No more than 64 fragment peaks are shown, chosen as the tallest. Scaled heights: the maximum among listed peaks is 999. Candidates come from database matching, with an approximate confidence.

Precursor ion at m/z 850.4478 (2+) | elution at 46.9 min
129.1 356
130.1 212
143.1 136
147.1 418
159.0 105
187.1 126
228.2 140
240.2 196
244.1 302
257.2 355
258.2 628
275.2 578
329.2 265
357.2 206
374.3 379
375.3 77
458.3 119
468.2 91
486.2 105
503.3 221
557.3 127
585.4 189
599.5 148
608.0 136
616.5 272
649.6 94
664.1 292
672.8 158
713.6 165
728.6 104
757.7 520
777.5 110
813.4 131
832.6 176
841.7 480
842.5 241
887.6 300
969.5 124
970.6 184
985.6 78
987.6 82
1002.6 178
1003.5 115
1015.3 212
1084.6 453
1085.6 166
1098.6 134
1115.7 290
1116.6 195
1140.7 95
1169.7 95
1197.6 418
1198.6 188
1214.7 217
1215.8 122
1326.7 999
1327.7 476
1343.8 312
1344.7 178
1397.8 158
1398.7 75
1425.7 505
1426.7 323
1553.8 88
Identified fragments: 147.1 -> y1; 275.2 -> y2; 374.3 -> y3; 503.3 -> y4; 616.5 -> y5; 887.6 -> y7; 1002.6 -> y8; 1115.7 -> y9; 1214.7 -> y10; 608.0 -> y10^2+; 1343.8 -> y11; 757.7 -> y13^2+; 187.1 -> b2; 244.1 -> b3; 357.2 -> b4; 486.2 -> b5; 585.4 -> b6; 813.4 -> b8; 969.5 -> b9; 1084.6 -> b10; 1197.6 -> b11; 1326.7 -> b12; 1425.7 -> b13; 1553.8 -> b14; 777.5 -> b14^2+; 129.1 -> y1-18; 257.2 -> y2-18; 258.2 -> y2-17; 985.6 -> y8-17; 1098.6 -> y9-17; 468.2 -> b5-18; 159.0 -> a2; 329.2 -> a4; 458.3 -> a5; 557.3 -> a6; 1169.7 -> a11; 1397.8 -> a13; 713.6 -> b13^2+ or y6-18; 841.7 -> parent-18^2+; 375.3 -> y3 isotope; 1003.5 -> y8 isotope; 1085.6 -> b10 isotope; 1116.6 -> y9 isotope; 1198.6 -> b11 isotope; 1215.8 -> y10 isotope; 1327.7 -> b12 isotope; 1344.7 -> y11 isotope; 1426.7 -> b13 isotope
Assignment: GEGIEVLDRDIEVQK (prob. 0.99)
Precursor error: +1.3 ppm
Bond coverage: 13 of 14
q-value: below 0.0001
Precursor neutral mass: 1698.881 Da

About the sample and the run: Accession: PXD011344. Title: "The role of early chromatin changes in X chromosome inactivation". Organism: Mus musculus. The study examines the order of chromatin and transcription changes during X chromosome loss of activity, induced by doxycycline-driven Xist expression in female mouse embryonic stem cells. To find HDAC3 interaction partners, anti-FLAG immunoprecipitations from endogenously 3xFLAG-tagged HDAC3 cells were compared with untagged parental cells by label-free mass spectrometry, in five replicates each. Recorded for this sample: strain: TX1072 female embryonic stem cell line or derived clone; material: embryonic stem cell nuclear extract; extract: anti-FLAG immunoprecipitation, on-bead digest. Digested with trypsin. Run on Orbitrap Fusion, fragmented with HCD. Expect fragment mass errors of up to 0.5 m/z.